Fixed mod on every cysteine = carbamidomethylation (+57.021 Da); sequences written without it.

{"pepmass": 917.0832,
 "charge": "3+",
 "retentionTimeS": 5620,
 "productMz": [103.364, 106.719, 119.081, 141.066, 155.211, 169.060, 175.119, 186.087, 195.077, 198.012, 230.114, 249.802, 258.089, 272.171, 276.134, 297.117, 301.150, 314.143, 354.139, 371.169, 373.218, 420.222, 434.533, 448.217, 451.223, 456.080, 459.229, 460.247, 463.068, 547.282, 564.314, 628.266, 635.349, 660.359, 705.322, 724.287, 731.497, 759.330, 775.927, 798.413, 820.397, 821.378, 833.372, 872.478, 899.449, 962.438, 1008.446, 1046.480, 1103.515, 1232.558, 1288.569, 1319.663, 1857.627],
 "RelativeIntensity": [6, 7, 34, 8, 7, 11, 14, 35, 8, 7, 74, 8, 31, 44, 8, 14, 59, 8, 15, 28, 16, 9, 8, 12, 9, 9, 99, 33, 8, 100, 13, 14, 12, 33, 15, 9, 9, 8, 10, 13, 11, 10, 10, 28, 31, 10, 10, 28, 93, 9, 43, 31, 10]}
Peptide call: TQAFQEQEQGQGQGQGEPCISSTPR selected as M+1 0.90
PTMs: only the fixed ones
Formula: C111H174N36O44S
Calculated mass: 2747.2205 Da
Bonds covered: 15 of 24
Peaks accounted for:
mz,ion
175.12,y1
186.09,int. QG
230.11,b2
258.09,int. PC
272.17,y2
276.13,int. FQ
301.15,b3
314.14,int. QGQ
371.17,int. QGQG
373.22,y3
420.22,a4
448.22,b4
459.23,y8^2+
460.25,y4
547.28,y5
660.36,y6
705.32,b6
820.40,y7
821.38,y16-17^2+
833.37,b7
899.45,y8-18
1046.48,y9
1103.52,y10

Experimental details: Organism of origin: Homo sapiens. Experimental condition: material: cell line; strain: OVCA433. The digestion used trypsin. Peptides were fragmented with HCD.